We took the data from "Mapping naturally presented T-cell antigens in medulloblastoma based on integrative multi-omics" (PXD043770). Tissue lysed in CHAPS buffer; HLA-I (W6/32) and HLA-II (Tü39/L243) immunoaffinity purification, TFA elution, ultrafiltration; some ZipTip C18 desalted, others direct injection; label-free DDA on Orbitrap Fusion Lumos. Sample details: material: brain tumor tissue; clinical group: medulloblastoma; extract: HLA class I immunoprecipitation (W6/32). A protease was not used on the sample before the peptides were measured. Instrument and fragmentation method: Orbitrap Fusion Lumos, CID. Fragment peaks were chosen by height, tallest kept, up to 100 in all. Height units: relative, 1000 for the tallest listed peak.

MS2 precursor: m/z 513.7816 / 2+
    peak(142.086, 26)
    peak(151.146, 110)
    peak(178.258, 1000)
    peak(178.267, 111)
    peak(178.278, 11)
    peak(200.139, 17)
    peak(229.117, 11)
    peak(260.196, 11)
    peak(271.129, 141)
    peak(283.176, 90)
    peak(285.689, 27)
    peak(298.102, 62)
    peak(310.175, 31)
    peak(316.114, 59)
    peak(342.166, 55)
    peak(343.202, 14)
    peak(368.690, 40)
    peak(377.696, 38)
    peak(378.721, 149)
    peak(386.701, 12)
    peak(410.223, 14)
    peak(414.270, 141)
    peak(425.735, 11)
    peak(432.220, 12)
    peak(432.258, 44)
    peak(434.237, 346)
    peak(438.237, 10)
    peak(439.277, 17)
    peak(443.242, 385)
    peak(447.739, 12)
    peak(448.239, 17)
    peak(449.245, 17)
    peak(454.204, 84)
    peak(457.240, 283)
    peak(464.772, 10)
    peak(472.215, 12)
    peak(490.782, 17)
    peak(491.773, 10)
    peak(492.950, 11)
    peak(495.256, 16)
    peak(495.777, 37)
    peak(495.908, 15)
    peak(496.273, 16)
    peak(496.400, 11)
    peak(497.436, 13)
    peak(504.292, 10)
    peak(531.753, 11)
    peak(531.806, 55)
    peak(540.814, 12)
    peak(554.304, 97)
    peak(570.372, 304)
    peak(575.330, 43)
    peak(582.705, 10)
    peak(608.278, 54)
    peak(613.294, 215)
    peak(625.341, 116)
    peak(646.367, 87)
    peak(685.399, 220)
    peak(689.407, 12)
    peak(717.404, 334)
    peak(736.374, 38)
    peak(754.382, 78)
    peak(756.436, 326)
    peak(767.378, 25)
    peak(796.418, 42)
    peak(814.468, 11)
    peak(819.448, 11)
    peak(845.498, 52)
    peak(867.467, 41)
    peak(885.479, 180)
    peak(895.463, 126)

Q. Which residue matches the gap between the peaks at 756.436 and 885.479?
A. Between the peaks lies a gap of 129.043, matching glutamate (E), for which the residue mass is 129.043.

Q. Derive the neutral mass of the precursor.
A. The m/z less the proton mass (1.00728), all multiplied by 2, is 1025.549 Da.

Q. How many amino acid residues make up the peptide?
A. A total of 9 residues.

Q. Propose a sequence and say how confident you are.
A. (+42.01)-VEADRPGKL (0.99)

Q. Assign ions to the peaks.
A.
142.086	b1
260.196	y2
271.129	b2
283.176	internal PGK
285.689	y5(2+)
298.102	internal EAD-18
316.114	internal EAD
342.166	b3
343.202	y6(2+)
378.721	y7(2+)
414.270	y4
434.237	y8-18(2+)
439.277	internal RPGK
443.242	y8(2+)
448.239	b8(2+)
472.215	internal EADR
570.372	y5
613.294	b5
685.399	y6
756.436	y7
867.467	y8-18
885.479	y8
895.463	b8